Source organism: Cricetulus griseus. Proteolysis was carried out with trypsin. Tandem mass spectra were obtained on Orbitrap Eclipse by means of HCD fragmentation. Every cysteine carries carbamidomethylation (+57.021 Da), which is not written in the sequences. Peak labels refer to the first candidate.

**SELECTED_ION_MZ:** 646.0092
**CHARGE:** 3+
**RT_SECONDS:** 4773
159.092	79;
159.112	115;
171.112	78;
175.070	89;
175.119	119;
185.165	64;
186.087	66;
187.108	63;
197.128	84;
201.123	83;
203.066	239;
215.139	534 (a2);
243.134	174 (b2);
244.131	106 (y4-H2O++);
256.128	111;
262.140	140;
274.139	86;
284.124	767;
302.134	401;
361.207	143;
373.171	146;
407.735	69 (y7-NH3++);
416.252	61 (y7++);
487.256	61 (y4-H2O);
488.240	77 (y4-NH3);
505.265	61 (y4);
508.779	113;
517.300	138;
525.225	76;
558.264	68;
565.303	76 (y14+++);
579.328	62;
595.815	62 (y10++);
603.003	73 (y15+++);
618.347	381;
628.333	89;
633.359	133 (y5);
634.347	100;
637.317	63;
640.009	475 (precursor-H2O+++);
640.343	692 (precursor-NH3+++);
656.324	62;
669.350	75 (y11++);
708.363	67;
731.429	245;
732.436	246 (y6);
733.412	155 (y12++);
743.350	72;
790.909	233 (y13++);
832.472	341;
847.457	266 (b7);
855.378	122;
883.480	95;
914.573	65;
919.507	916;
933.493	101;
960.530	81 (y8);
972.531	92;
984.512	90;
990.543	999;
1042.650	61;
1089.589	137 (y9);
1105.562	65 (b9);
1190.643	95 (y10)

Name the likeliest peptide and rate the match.
EIIDKFTEEVVKQTEK
Probability: 99%
Also possible: nothing close
Likely interfering peptide: DSVASTITGVVDK, 2+, precursor 646.34. Ions: b2 203.066, y2 262.140, b3 302.134, y3 361.207, b4 373.171, y5 517.300, y6 618.347, y7 731.429, y9 919.507